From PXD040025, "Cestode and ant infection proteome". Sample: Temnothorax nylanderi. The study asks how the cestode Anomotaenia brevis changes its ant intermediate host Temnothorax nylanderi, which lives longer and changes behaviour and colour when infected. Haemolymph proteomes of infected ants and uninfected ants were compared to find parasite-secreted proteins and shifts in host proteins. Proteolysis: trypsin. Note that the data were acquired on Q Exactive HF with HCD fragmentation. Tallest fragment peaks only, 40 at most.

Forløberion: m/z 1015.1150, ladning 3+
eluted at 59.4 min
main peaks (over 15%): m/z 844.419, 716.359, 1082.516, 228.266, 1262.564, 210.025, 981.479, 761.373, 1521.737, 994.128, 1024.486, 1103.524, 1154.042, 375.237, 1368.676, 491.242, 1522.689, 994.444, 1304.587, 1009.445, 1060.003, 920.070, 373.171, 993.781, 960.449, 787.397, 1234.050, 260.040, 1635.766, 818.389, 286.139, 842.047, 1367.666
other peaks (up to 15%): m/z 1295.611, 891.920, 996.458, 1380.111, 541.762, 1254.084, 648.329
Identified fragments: 375.237 is y3; 716.359 is y6; 787.397 is y7; 844.419 is y8; 981.479 is y9; 491.242 is y9++; 1082.516 is y10; 541.762 is y10++; 1295.611 is y12; 648.329 is y12++; 1521.737 is y14; 761.373 is y14++; 1635.766 is y15; 818.389 is y15++; 891.920 is y16++; 960.449 is y17++; 1024.486 is y19++; 1060.003 is y20++; 1103.524 is y21++; 1154.042 is y22++; 1234.050 is y23++; 1262.564 is y24++; 920.070 is y26+++; 286.139 is b3; 373.171 is b4; 993.781 is precursor-CH4SO+++; 1009.445 is precursor-NH3+++
Candidate sequences:
#1 GDLSM[Oxidation]GC[Carbamidomethyl]TSAGAHFNPENVTHGAPEDTVR - confident
Monoisotopic mass: 3042.3196 Da; Bond coverage: 19 of 28; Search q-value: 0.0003; Precursor neutral mass: 3042.323 Da